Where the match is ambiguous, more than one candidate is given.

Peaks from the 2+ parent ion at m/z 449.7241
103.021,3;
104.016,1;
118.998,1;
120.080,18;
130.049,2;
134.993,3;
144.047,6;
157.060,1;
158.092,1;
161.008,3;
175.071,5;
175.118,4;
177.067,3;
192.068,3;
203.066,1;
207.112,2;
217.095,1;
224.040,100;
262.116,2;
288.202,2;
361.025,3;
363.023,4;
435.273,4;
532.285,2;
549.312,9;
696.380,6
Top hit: DSFNFLR - very high, 99%
Calculated mass: 897.4345 Da
Precursor error: -0.9 ppm
Matched intensity: 28%
Backbone bonds with an ion: 5 of 6
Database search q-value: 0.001
Measured neutral mass: 897.434 Da
Order not shown by the fragments: D1-S2
Labelled peaks: y1 175.118, y2 288.202, y3 435.273, y4 549.312, y5 696.380, b2 203.066, y1-NH3 158.092, y4-NH3 532.285, a2 175.071, Imm-F 120.080

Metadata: Digestion: trypsin. The spectra were recorded on Q Exactive HF.